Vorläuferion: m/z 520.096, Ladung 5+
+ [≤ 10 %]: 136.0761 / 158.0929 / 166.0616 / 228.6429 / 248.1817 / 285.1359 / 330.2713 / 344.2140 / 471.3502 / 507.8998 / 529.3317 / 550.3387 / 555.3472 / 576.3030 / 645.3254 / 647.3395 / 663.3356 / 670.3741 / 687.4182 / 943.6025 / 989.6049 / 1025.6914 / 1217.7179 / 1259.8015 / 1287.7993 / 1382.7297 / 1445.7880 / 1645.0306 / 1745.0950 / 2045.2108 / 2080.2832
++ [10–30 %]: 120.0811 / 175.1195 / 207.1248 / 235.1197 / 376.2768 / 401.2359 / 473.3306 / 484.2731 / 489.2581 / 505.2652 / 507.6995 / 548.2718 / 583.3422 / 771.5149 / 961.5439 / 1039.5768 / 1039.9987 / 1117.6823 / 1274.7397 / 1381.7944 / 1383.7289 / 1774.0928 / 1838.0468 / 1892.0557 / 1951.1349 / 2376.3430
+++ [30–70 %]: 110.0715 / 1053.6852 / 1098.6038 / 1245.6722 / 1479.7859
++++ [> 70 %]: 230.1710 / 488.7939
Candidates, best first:
* [+229.1629]-NGM[+15.9949]VLK[+229.1629]PHFHK[+229.1629]DWQR (99%)
Modified residues: a TMT 6/10/11-plex tag on the N-terminus, oxidation on M3, a TMT 6/10/11-plex tag on K6 and a TMT 6/10/11-plex tag on K11
Matched intensity: 50%
From protein: Large ribosomal subunit protein eL13 (RPL13, P26373)
Position in protein: 6-20
Precursor neutral mass: 2595.444 Da
Interpreted peaks:
intact tag	230.17
b6-64	1053.69
H immonium	110.07
y9	1479.79
y7	1245.67
y6	1098.60
y1	175.12
y3	489.26
b2	401.24
b3	548.27
y5	961.54
b3-64	484.27
b4-64	583.34
b6	1117.68
F immonium	120.08
b4	647.34
b8-64	1287.80
y8	1382.73
b1	344.21
y1-17	158.09
b6-18^2	550.34

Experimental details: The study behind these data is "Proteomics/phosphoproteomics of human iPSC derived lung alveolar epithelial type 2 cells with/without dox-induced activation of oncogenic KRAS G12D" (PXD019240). In terms of species, the sample is from Homo sapiens. Sample details: strain: iPSC line with NKX2-1 GFP and SFTPC tdTomato reporters; material: iPSC-derived alveolar epithelial type 2 cells; genotype: doxycycline-inducible KRAS G12D in AAVS1; extract: whole proteome; tmt mix: doxycycline vs vehicle. Proteins were cut into peptides with trypsin. The experiment used Q Exactive HF-X as its mass spectrometer. Charge deconvolution was applied to those fragments whose charge was readable.